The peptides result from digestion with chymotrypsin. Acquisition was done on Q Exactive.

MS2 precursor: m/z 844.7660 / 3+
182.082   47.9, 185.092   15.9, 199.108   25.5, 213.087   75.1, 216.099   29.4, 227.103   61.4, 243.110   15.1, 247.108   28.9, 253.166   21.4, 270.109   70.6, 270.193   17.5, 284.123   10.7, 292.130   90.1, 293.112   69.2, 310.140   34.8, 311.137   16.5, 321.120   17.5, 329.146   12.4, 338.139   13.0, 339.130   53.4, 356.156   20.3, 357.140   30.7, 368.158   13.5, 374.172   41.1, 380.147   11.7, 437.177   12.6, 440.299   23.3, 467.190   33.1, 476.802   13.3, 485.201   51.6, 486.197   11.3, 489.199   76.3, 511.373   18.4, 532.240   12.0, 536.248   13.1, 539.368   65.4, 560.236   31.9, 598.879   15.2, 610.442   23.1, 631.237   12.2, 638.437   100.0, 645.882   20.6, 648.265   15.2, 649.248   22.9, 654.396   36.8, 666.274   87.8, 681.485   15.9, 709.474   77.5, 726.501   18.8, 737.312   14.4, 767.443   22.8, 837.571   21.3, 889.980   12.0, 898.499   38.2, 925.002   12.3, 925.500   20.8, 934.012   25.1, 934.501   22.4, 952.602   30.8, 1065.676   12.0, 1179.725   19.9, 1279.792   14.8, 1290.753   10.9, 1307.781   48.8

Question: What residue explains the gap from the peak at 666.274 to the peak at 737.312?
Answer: gap=71.038; residue=alanine (A); residue mass=71.037

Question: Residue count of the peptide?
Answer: Its length is 23 residues.

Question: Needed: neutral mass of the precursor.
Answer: A neutral mass of 2531.276 Da follows from (m/z − 1.00728) × 3.

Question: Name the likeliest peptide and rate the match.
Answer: LRVAVVAKDLNQPEFDAPDGSQY (confidence 99%)

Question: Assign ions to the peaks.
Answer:
- y1+, 182.082
- internal PD-CO, 185.092
- internal PE-CO, 199.108
- internal PD, 213.087
- internal SQ, 216.099
- internal PE, 227.103
- internal NQ, 243.110
- b2-NH3+, 253.166
- internal PDG, 270.109
- b2+, 270.193
- internal DAP, 284.123
- y2-H2O+, 292.130
- y2-NH3+, 293.112
- y2+, 310.140
- internal PDGS, 357.140
- internal PEF, 374.172
- y3-NH3+, 380.147
- b4+, 440.299
- b9++, 476.802
- internal PDGSQ, 485.201
- internal PEFD, 489.199
- a5+, 511.373
- b5+, 539.368
- internal PEFDA, 560.236
- a6+, 610.442
- b6+, 638.437
- b12-NH3++, 645.882
- y6-H2O+, 648.265
- y6-NH3+, 649.248
- b12++, 654.396
- y6+, 666.274
- b7+, 709.474
- y7+, 737.312
- b14++, 767.443
- b8+, 837.571
- b16-NH3++, 889.980
- b16++, 898.499
- b17-H2O++, 925.002
- b17-NH3++, 925.500
- b17++, 934.012
- b9+, 952.602
- b10+, 1065.676
- b11+, 1179.725
- a12+, 1279.792
- b12-NH3+, 1290.753
- b12+, 1307.781

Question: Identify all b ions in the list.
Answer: b2, b4, b5, b6, b7, b8, b9, b10, b11, b12, b14, b16 and b17.

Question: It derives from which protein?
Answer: PorV/PorQ family protein (NITMOv2_2288, A0A0K2GCV8), residues 237 to 259.

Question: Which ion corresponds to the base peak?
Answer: What appears at m/z 638.437 is b6+, namely the first 6 residues (LRVAVV), charge 1+.

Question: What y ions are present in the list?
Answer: y1, y2, y6 and y7.